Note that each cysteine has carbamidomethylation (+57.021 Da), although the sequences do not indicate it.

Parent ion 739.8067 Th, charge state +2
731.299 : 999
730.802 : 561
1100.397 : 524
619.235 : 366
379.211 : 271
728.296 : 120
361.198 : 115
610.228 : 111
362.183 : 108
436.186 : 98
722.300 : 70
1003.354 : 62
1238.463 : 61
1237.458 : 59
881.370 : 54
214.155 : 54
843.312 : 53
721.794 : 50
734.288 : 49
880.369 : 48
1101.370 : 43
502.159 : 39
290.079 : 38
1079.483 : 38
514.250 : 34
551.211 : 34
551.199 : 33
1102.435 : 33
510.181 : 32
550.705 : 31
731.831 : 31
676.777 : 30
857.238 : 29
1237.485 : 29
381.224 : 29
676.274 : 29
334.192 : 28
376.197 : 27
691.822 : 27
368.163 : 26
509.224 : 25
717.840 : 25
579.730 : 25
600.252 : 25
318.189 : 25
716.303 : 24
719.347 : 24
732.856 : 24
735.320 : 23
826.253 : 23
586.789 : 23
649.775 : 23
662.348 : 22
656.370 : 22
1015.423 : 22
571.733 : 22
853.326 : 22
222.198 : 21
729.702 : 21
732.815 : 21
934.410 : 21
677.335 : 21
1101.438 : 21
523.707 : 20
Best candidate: QIHPCDEYCEK
ID confidence: 0.80
Alternatives: QLHPCDEYCEK (0.15)
Mass alone cannot separate the I and L versions.
What each peak is for the first candidate:
214.155: a_2
290.079: CE internal
361.198: b_3-H2O
362.183: b_3-NH3
379.211: b_3
436.186: y_3
502.159: PCDE internal
510.181: HPCD internal
550.705: y_8 2+
551.211: y_8 2+ 13C
610.228: y_9-H2O 2+
619.235: y_9 2+
728.296: y_5
730.802: precursor-H2O 2+
731.299: precursor-NH3 2+
734.288: b_6-NH3
843.312: y_6
880.369: b_7
1003.354: y_7
1100.397: y_8
1237.458: y_9
1238.463: y_9 13C

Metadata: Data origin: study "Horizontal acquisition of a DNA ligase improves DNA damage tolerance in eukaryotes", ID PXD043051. This one is from Adineta vaga. Experimental condition: material: whole animal soluble protein extract. Peptides were produced with trypsin as the protease. Analysis was carried out on timsTOF Pro.